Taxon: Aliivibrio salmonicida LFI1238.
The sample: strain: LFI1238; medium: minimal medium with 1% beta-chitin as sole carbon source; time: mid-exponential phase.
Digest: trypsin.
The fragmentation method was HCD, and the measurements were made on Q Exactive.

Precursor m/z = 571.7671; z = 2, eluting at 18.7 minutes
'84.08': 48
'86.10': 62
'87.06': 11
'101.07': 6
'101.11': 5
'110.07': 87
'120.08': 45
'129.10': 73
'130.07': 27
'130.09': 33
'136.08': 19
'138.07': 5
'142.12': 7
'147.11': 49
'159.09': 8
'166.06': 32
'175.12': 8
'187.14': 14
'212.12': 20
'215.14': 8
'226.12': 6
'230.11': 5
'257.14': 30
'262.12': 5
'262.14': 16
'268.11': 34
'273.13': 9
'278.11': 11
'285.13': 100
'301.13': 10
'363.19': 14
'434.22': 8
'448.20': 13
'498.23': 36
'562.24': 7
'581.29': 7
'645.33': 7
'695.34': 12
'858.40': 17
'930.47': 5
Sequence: FHYNFATDK
Chance of being right: 99%
Mods: none
Explained intensity: 72%
Cleavages seen: 8 of 8
From protein: Phospholipase A1 (VSAL_I1995, B6EH96)
Protein positions: 200-208
Species: Aliivibrio salmonicida
Measured neutral mass: 1141.520 Da
Order not fixed by the main ion series: none
Peak annotations: y1+ (147.11) | y2+ (262.14) | y3+ (363.19) | y4+ (434.22) | y5+ (581.29) | y6+ (695.34) | y7+ (858.40) | y8++ (498.23) | b2+ (285.13) | b3+ (448.20) | b4+ (562.24) | y1-H2O+ (129.10) | y1-NH3+ (130.09) | a2+ (257.14) | int(NF) (262.12) | int(HY-CO) (273.13) | int(YN) (278.11) | int(HY) (301.13) | immonium K-NH3 (84.08) | immonium N (87.06) | immonium K (101.11) | immonium H (110.07) | immonium F (120.08) | immonium Y (136.08)